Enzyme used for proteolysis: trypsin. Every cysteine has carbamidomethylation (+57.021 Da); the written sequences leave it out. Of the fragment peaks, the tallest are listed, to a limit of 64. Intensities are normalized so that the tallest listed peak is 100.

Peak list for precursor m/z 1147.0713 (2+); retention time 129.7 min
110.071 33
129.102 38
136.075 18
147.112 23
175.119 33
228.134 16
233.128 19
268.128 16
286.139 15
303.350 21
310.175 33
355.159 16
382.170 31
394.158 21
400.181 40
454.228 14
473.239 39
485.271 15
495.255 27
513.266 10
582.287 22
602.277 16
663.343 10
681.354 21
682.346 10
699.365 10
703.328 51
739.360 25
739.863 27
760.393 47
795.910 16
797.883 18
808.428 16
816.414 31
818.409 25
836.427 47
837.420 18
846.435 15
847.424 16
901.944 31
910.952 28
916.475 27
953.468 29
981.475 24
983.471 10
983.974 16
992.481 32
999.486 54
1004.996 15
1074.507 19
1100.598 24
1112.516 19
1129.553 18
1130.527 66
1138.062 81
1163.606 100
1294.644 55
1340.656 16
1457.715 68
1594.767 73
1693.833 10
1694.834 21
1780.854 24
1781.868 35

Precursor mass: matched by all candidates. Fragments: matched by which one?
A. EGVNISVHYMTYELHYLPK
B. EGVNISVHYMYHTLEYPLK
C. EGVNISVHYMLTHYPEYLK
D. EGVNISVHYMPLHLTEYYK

D
Matched b and y ions by option: 16 for A, 16 for B, 16 for C and 28 for D.

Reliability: almost certain
Ions assigned: {"1163.606": "y9", "1138.062": "precursor-H2O 2+", "1594.767": "y12", "1457.715": "y11", "1130.527": "b10", "1294.644": "y10", "999.486": "b9", "703.328": "y5", "836.427": "b8", "400.181": "b4", "473.239": "y3", "129.102": "y1-H2O", "1781.868": "y14 iso1", "310.175": "y2", "110.071": "imm. H", "992.481": "b17 2+", "382.170": "b4-H2O", "816.414": "y6", "901.944": "b16-H2O 2+", "953.468": "y7", "910.952": "b16 2+", "739.863": "b13 2+ iso1", "495.255": "b5-H2O", "818.409": "b8-H2O", "739.360": "b13 2+", "1780.854": "y14", "981.475": "b9-H2O", "147.112": "y1", "582.287": "b6-H2O", "394.158": "internal TEY", "681.354": "b7-H2O", "1112.516": "b10-H2O", "837.420": "b15-H2O 2+", "136.075": "imm. Y", "797.883": "y12 2+", "795.910": "b14 2+", "983.974": "b17-NH3 2+", "228.134": "internal NI", "268.128": "b3-H2O", "602.277": "y4", "847.424": "y13 2+", "808.428": "a8", "1340.656": "b12", "485.271": "a5", "846.435": "b15 2+", "286.139": "b3", "513.266": "b5", "699.365": "b7", "682.346": "b7-NH3", "983.471": "b17-H2O 2+", "1693.833": "y13"}